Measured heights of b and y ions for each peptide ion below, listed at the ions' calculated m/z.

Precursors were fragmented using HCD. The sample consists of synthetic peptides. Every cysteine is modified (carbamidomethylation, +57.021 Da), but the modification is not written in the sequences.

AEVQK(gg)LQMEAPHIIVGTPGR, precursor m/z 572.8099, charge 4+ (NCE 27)
165.100 3 y3^2
175.119 4 y1
201.087 62 b2
300.155 13 b3
329.193 16 y3
335.680 4 b5^2
392.222 6 b6^2
428.214 7 b4
430.241 5 y4
456.251 5 b7^2
475.283 13 y9^2
487.262 30 y5
502.601 2 y14^3
521.771 2 b8^2
523.809 32 y10^2
540.296 10 y15^3
559.327 27 y11^2
568.303 5 b14^3
586.331 31 y6
621.009 18 y16^3
623.849 37 y12^2
663.695 22 y17^3
670.352 18 b5
689.369 100 y13^2
696.718 66 y18^3
699.415 32 y7
738.867 7 b12^2
739.732 5 y19^3
753.398 37 y14^2
783.436 12 b6
795.409 5 b13^2
809.940 24 y15^2
812.499 11 y8
911.495 7 b7
931.009 15 y16^2
1046.611 6 y10

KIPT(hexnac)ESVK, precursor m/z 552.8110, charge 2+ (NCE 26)
147.113 2 y1
242.186 27 b2
333.213 1 y3
432.221 8 y6^2
488.763 2 y7^2
863.436 100 y6
976.520 9 y7

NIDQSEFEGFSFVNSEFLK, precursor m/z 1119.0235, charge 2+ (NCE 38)
147.113 33 y1
228.134 100 b2
260.197 40 y2
343.161 50 b3
407.265 60 y3
471.220 15 b4
536.308 31 y4
558.252 12 b5
623.340 55 y5
687.294 6 b6
737.383 90 y6
834.363 3 b7
836.451 47 y7
983.520 26 y8
1070.552 46 y9
1217.620 16 y10
1274.642 49 y11
1403.684 19 y12
1550.753 5 y13

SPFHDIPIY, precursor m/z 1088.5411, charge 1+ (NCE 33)
185.092 3 b2
332.160 2 b3
392.218 5 y3
469.219 16 b4
505.302 2 y4
584.246 100 b5
697.330 55 b6
757.388 3 y6
794.383 3 b7
907.467 4 b8

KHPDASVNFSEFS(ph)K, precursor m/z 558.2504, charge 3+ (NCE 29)
147.113 18 y1
266.161 40 b2
318.659 15 b6^2
425.214 42 b8^2
498.749 19 b9^2
549.278 22 b5
636.310 100 b6
677.254 63 y5
735.378 39 b7
824.323 41 y6
849.421 52 b8
938.366 30 y7